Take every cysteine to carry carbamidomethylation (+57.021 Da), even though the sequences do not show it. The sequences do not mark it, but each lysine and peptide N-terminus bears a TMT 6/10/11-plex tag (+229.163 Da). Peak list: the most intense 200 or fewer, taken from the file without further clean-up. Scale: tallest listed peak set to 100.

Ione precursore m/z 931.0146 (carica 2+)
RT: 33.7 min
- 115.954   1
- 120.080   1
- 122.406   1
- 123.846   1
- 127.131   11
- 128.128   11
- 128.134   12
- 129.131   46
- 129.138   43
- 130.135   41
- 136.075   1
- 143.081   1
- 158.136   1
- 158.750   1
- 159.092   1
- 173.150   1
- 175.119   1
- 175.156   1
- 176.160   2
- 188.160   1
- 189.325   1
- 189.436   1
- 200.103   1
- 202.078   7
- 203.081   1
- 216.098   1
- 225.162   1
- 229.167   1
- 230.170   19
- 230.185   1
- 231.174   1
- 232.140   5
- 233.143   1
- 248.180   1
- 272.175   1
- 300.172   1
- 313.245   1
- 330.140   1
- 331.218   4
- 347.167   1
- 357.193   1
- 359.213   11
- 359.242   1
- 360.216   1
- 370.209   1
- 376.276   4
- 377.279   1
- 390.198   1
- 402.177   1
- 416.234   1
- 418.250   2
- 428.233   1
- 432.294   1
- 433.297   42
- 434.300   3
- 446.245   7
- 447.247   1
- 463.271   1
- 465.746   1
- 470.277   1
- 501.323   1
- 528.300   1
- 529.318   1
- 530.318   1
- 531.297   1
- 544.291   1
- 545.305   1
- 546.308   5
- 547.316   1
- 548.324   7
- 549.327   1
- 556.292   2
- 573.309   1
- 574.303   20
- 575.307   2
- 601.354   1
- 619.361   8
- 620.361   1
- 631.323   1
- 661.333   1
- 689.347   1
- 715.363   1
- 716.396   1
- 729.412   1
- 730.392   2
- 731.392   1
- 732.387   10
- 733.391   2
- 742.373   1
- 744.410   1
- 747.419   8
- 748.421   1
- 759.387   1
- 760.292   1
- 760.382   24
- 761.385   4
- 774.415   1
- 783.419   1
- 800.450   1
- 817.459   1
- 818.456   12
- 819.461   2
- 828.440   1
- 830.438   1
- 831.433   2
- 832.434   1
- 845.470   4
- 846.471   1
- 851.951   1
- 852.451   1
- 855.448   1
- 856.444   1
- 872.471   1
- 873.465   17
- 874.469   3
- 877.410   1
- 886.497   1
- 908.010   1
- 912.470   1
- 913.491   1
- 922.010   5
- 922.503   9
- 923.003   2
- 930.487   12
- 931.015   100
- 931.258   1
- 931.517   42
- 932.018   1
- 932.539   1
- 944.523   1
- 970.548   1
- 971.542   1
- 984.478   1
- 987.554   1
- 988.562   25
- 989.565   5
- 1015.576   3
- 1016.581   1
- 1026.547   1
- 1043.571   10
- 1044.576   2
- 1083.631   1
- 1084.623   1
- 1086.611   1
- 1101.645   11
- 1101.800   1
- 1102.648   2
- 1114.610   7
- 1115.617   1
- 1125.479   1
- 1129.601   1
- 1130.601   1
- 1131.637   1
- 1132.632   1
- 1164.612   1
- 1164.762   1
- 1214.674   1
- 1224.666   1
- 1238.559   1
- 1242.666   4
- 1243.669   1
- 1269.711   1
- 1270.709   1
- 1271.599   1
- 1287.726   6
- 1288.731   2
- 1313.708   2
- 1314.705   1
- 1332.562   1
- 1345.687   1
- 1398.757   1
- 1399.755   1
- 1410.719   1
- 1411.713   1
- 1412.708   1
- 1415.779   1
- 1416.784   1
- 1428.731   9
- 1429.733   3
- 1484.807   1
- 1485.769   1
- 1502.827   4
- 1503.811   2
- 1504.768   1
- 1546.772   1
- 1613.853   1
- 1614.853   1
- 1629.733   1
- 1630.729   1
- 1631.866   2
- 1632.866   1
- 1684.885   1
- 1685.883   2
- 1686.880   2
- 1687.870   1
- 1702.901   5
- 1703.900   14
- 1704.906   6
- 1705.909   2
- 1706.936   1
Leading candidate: ESQWIGLAQADGK
Estimated confidence: confident, 99%
Monoisotopic mass: 1860.0147 Da
Precursor mass error: -0.0 ppm
Share of listed intensity explained: 86%
Bond coverage: 11 of 12
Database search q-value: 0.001
Order taken from the database: G6-L7
Explained peaks: 127.131 (reporter ion), 128.128 (reporter ion), 128.134 (reporter ion), 129.131 (reporter ion), 129.138 (reporter ion), 130.135 (reporter ion), 159.092 (imm(W)), 200.103 (AQ internal), 216.098 (SQ internal), 230.170 (intact tag), 231.174 (intact tag+i), 272.175 (WI-CO internal), 300.172 (WI internal), 331.218 (a1), 357.193 (WIG internal), 359.213 (b1), 360.216 (b1+i), 370.209 (GLAQ internal), 376.276 (y1), 377.279 (y1+i), 402.177 (SQW internal), 418.250 (a2), 428.233 (b2-H2O), 433.297 (y2), 434.300 (y2+i), 446.245 (b2), 447.247 (b2+i), 470.277 (WIGL internal), 531.297 (y3-NH3), 546.308 (a3), 547.316 (a3+i), 548.324 (y3), 549.327 (y3+i), 556.292 (b3-H2O), 574.303 (b3), 575.307 (b3+i), 601.354 (y4-H2O), 619.361 (y4), 620.361 (y4+i), 729.412 (y5-H2O), 730.392 (y5-NH3), 731.392 (y5-NH3+i), 732.387 (a4), 733.391 (a4+i), 742.373 (b4-H2O), 747.419 (y5), 748.421 (y5+i), 760.382 (b4), 761.385 (b4+i), 800.450 (y6-H2O), 818.456 (y6), 819.461 (y6+i), 845.470 (a5), 846.471 (a5+i), 855.448 (b5-H2O), 856.444 (b5-H2O+i), 873.465 (b5), 874.469 (b5+i), 912.470 (b6-H2O), 922.010 (precursor-H2O²⁺), 922.503 (precursor-NH3²⁺), 923.003 (precursor-NH3²⁺+i), 931.015 (precursor²⁺), 931.517 (precursor²⁺+i), 932.018 (precursor²⁺+2i), 970.548 (y8-H2O), 971.542 (y8-NH3), 988.562 (y8), 989.565 (y8+i), 1015.576 (a7), 1016.581 (a7+i), 1026.547 (b7-NH3), 1043.571 (b7), 1044.576 (b7+i), 1083.631 (y9-H2O), 1084.623 (y9-NH3), 1086.611 (a8), 1101.645 (y9), 1102.648 (y9+i), 1114.610 (b8), 1115.617 (b8+i), 1214.674 (a9), 1224.666 (b9-H2O), 1242.666 (b9), 1243.669 (b9+i), 1269.711 (y10-H2O), 1270.709 (y10-NH3), 1287.726 (y10), 1288.731 (y10+i), 1313.708 (b10), 1314.705 (b10+i), 1398.757 (y11-NH3), 1399.755 (y11-NH3+i), 1410.719 (b11-H2O), 1411.713 (b11-NH3), 1412.708 (b11-NH3+i), 1415.779 (y11), 1416.784 (y11+i), 1428.731 (b11), 1429.733 (b11+i), 1484.807 (y12-H2O), 1502.827 (y12)

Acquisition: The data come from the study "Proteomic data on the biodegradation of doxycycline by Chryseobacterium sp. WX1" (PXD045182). The sample was obtained from Chryseobacterium sp. P567. Cells lysed in 8 M urea/1% SDS with sonication, BCA quantified, reduced, alkylated, digested; peptides TMT-labelled, pooled, fractionated by high-pH C18 UPLC; fractions analysed on Orbitrap Exploris 480. Conditions of this sample: strain: WX1; material: cells; time: 24 h; medium: doxycycline degradation medium. The digest was prepared with trypsin. The peptide ions were fragmented by HCD; the mass spectrometer was Orbitrap Exploris 480.